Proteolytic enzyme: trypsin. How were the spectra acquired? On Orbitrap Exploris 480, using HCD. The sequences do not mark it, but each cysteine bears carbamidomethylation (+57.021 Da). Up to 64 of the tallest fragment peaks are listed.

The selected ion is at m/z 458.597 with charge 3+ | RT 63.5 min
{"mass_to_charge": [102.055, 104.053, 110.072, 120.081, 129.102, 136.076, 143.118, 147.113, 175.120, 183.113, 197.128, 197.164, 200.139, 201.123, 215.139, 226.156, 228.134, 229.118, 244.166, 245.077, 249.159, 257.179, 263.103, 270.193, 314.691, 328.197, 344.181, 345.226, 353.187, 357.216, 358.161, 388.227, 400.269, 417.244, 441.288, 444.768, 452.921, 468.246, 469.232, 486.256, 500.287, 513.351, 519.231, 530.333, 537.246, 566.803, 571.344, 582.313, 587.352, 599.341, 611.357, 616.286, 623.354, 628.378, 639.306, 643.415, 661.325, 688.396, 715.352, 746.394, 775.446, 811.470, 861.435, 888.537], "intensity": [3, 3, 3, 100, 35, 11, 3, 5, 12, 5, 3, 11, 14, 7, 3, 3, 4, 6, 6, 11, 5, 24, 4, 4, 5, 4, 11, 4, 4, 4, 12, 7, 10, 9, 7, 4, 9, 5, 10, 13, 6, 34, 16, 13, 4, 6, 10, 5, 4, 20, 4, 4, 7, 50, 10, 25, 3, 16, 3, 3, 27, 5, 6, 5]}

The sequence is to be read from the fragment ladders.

The precursor, m/z 458.597 with charge state 3+, has neutral mass 1372.769 Da.

y series (read from the C-terminus; start 19.018, water plus a proton):
y1 147.113: +128.095 = K
y2 244.166: +97.053 = P
y3 400.269: +156.103 = R
y4 513.351: +113.082 = L/I
y5 628.378: +115.027 = D
y6 775.446: +147.068 = F
y7 888.537: +113.091 = L/I
From the last y ion to the whole peptide (MH+): 485.24 = a gap, not read here

The b series goes from the N-terminus, and its starting value is a proton (1.007):
b 357.216: +356.209 = a gap, not read here
b 486.256: +129.040 = E
b 599.341: +113.085 = L/I
b 861.435: +262.094 = a gap, perhaps D + F, or M + M

That gives {356.209}ELFDLRPK; these steps do not settle the rest. Leu and Ile weigh the same, so both are written L.

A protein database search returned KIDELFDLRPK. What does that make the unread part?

356.209 Da is KID, whose residues add up to 356.206.
Total: 1372.771 Da calculated, 1372.769 Da from the precursor.

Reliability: very high
Peak assignments:
- 147.11: y1
- 244.17: y2
- 400.27: y3
- 513.35: y4
- 257.18: y4²⁺
- 628.38: y5
- 314.69: y5²⁺
- 775.45: y6
- 388.23: y6²⁺
- 888.54: y7
- 444.77: y7²⁺
- 566.80: y9²⁺
- 357.22: b3
- 486.26: b4
- 599.34: b5
- 861.44: b7
- 129.10: y1-H2O
- 226.16: y2-H2O
- 611.36: y5-NH3
- 500.29: y8-H2O²⁺
- 468.25: b4-H2O
- 469.23: b4-NH3
- 582.31: b5-NH3
- 571.34: a5
- 452.92: p-NH3³⁺
- 201.12: internal ID-CO
- 229.12: internal ID
- 245.08: internal DE
- 263.10: internal FD
- 270.19: internal LR
- 358.16: internal IDE
- 102.06: imm(E)
- 120.08: imm(F)